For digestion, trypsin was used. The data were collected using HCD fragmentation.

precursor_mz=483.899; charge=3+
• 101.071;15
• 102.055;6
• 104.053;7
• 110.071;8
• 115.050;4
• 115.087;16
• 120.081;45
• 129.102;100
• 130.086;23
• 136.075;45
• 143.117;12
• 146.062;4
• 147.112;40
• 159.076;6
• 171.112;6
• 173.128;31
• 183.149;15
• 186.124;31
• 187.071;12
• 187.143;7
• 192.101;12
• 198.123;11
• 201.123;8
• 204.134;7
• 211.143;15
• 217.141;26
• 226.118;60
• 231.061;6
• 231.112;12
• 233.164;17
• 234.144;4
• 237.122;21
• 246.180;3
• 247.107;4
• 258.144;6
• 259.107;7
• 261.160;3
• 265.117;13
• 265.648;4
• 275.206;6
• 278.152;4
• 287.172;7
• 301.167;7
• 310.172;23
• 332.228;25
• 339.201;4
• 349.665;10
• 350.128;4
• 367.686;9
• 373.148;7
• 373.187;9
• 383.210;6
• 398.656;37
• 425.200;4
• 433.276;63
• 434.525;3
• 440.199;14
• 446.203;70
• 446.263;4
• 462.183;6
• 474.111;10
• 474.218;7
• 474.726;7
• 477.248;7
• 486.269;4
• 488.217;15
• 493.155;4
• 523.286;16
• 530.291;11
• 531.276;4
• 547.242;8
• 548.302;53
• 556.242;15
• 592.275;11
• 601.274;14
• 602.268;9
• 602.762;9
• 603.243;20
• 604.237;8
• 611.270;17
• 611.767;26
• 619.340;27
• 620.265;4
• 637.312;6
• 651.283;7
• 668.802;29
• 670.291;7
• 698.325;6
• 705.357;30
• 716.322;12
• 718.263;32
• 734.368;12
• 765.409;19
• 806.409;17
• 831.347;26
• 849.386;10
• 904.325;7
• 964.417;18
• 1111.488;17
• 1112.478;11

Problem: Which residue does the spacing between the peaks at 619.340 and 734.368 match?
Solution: With a residue mass of 115.027, aspartate (D) matches the gap of 115.028.

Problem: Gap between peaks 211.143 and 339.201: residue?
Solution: The residue mass of glutamine (Q) is 128.059, which matches the gap of 128.058.

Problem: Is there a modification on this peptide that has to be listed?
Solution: No reportable modification.

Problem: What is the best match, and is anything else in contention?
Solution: LPQFDDDADTGKK
Conf.: 0.99

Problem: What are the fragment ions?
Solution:
101.07  Imm-Q
120.08  Imm-F
129.10  y1-H2O
130.09  y1-NH3
147.11  y1
183.15  a2
211.14  b2
217.14  y4++
265.65  y5-H2O++
275.21  y2
287.17  internal TGK
301.17  y6-H2O++
310.17  y6++
332.23  y3
339.20  b3
367.69  y7++
373.19  internal PQF
425.20  y8++
433.28  y4
446.20  y12+++
486.27  b4
493.16  internal FDDD
530.29  y5-H2O
531.28  y5-NH3
547.24  y10-H2O++
548.30  y5
556.24  y10++
611.27  y11-H2O++
611.77  y11-NH3++
619.34  y6
668.80  y12++
716.32  b6
718.26  internal PQFDDD
734.37  y7
831.35  b7
849.39  y8
964.42  y9
1111.49  y10